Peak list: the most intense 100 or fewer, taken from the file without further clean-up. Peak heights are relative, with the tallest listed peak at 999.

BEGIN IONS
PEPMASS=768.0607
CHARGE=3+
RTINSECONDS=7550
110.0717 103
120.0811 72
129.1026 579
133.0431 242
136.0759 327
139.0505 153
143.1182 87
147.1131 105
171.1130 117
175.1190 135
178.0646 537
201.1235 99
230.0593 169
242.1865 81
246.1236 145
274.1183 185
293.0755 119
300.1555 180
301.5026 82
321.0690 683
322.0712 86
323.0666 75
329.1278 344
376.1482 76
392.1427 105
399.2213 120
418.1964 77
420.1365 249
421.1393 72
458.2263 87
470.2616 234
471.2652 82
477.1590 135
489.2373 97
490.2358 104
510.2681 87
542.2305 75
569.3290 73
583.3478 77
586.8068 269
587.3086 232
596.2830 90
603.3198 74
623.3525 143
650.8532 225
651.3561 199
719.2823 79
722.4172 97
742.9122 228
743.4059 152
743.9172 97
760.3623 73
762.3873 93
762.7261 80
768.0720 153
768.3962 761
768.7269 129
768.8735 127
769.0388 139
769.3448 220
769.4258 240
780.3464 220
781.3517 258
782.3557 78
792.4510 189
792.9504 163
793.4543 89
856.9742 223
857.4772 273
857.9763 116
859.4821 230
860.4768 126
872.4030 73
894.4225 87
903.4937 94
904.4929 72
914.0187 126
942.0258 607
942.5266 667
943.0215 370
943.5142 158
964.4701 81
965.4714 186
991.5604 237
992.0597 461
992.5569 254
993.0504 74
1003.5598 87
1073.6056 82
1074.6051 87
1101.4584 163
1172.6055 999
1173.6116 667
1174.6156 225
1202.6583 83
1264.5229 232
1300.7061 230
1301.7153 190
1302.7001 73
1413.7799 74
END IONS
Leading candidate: C(cam)C(cam)VGLEVAIKPTDHVITAYR
Confidence: confident
Error: -0.3 ppm
Bond coverage: 14 of 19
Source protein: Pyruvate dehydrogenase E1 component subunit alpha (PDHA2, A0A1D5PEH3)
Protein positions: 112-131
Observed mass: 2301.160 Da
Termini: one end was not made by the enzyme
Order not fixed by the main ion series: P11-D13, T17-Y19
Explained peaks: 1172.61 is y10; 321.07 is b2; 942.53 is y17^2+ isotope; 1173.61 is y10 isotope; 942.03 is y17^2+; 992.06 is y18^2+ isotope; 943.02 is y17^2+ 2nd isotope; 136.08 is immonium Y; 857.48 is y15^2+ isotope; 586.81 is y10^2+; 992.56 is y18^2+ 2nd isotope; 420.14 is b3; 133.04 is a1; 991.56 is y18^2+; 587.31 is y10^2+ isotope; 859.48 is y7; 1300.71 is y11; 742.91 is y13^2+; 1174.62 is y10 2nd isotope; 650.85 is y11^2+; 856.97 is y15^2+; 651.36 is y11^2+ isotope; 1301.72 is y11 isotope; 792.45 is y14^2+; 300.16 is int(GLE); 792.95 is y14^2+ isotope; 623.35 is y5; 175.12 is y1; 477.16 is b4; 399.22 is int(VGLE); 293.08 is a2; 171.11 is int(GL); 857.98 is y15^2+ 2nd isotope; 392.14 is a3; 110.07 is immonium H; 722.42 is y6; 762.39 is p-NH3^3+; 793.45 is y14^2+ 2nd isotope; 143.12 is int(GL-CO); 510.27 is y4; 322.07 is b2 isotope; 242.19 is int(IK); 762.73 is p-NH3^3+ isotope; 719.28 is b6; 1413.78 is y12; 993.05 is y18^2+ 3rd isotope; 421.14 is b3 isotope

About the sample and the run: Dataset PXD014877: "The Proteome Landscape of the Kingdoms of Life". Experimental condition: organism: Gallus gallus; fraction: high-pH fraction 7. The proteins were cleaved with trypsin. Acquisition: HCD on Q Exactive.